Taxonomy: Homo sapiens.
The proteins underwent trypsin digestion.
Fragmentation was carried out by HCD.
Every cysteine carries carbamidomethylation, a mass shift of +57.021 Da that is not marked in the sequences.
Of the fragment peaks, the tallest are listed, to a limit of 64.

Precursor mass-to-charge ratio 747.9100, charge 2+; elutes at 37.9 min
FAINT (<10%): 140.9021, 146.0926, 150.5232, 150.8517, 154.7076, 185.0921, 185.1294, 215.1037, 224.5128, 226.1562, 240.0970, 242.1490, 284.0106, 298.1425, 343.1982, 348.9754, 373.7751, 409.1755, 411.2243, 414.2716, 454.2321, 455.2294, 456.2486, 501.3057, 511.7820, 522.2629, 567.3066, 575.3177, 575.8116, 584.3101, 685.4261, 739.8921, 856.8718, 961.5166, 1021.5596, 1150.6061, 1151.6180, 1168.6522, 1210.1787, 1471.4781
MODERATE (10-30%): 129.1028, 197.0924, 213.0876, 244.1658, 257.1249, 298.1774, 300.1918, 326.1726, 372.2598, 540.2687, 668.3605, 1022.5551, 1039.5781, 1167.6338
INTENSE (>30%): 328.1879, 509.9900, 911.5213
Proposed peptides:
- (ac)-TALQQPEAIEKPK [90%]
Elemental formula: C66H111N17O22
Precursor error: -2.3 ppm
Share of listed intensity explained: 69%
Cleavages seen: 8 of 12
From protein: Dual specificity calcium/calmodulin-dependent 3',5'-cyclic nucleotide phosphodiesterase 1C (PDE1C, Q14123)
Species: Homo sapiens
Neutral mass: 1493.805 Da
Explained peaks: [(129.10, "y1-18"), (185.13, "internal AL"), (197.09, "b2-18"), (215.10, "b2"), (226.16, "y2-18"), (242.15, "internal LQ"), (244.17, "y2"), (257.12, "internal QQ"), (298.14, "internal PEA"), (300.19, "a3"), (328.19, "b3"), (372.26, "y3"), (411.22, "internal PEAI"), (456.25, "b4"), (501.31, "y4"), (511.78, "y9-17^2+"), (540.27, "internal PEAIE"), (575.32, "y10-18^2+"), (575.81, "y10-17^2+"), (584.31, "b5"), (668.36, "internal PEAIEK"), (685.43, "y6"), (911.52, "y8"), (1021.56, "y9-18"), (1022.56, "y9-17"), (1039.58, "y9"), (1150.61, "y10-17"), (1151.62, "y10-17 isotope"), (1167.63, "y10")]